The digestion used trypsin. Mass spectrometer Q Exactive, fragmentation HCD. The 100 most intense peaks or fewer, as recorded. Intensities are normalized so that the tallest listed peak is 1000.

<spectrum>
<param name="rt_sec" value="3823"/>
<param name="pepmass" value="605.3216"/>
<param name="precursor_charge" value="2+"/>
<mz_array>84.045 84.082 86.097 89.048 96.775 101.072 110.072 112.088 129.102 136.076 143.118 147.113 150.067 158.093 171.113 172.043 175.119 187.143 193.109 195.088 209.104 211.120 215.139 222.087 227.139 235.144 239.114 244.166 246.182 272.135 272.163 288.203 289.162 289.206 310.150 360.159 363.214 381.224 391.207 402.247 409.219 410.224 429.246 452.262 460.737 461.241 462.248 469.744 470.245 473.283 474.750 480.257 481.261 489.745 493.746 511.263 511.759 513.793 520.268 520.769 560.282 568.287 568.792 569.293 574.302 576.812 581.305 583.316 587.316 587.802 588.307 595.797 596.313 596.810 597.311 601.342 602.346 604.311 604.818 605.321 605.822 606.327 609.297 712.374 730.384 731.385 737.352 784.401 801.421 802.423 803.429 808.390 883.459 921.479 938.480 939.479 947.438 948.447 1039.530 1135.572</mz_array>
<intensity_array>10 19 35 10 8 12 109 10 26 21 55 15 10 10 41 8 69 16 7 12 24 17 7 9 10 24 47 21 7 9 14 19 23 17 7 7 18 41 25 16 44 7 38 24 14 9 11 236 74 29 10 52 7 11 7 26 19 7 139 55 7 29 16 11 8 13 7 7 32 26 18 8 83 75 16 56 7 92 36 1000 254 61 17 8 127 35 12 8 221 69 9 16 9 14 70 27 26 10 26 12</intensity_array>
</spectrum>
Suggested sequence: GLTHAEQALNR
Assignment confidence: 99%
Molecular formula: C50H84N18O17 | Precursor mass error: +2.0 ppm | Share of listed intensity explained: 84% | Cleavages seen: 10 of 10 | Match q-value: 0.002
Fragment ions: y1 175.119, y2 289.162, y3 402.247, y4 473.283, y5 601.342, y6 730.384, y7 801.421, y8 938.480, y8²⁺ 469.744, y9 1039.530, y9²⁺ 520.268, y10²⁺ 576.812, b2 171.113, b3 272.163, b4 409.219, b5 480.257, b6 609.297, b7 737.352, b8 808.390, b9 921.479, y1-NH3 158.093, y2-NH3 272.135, y6-H2O 712.374, y7-NH3 784.401, y8-H2O²⁺ 460.737, y9-H2O²⁺ 511.263, b4-H2O 391.207, b5-H2O 462.248, a2 143.118, a3 244.166, a4 381.224, a5 452.262, a6 581.305, prec-H2O²⁺ 596.313, prec²⁺ 605.321, internal LT-CO 187.143, internal HA 209.104, internal TH-CO 211.120, internal LT 215.139, internal TH 239.114, internal THA 310.150, imm(E-H2O) 84.045, imm(L/I) 86.097, imm(Q) 101.072, imm(H) 110.072, imm(R-NH3) 112.088, b4 M+1 410.224, y8-H2O²⁺ M+1 461.241, y8²⁺ M+1 470.245, b5 M+1 481.261, y9²⁺ M+1 520.769, prec-H2O²⁺ M+1 596.810, prec-H2O²⁺ M+2 597.311, y5 M+1 602.346, prec²⁺ M+1 605.822, prec²⁺ M+2 606.327, y6 M+1 731.385, y7 M+1 802.423, y7 M+2 803.429, y8 M+1 939.479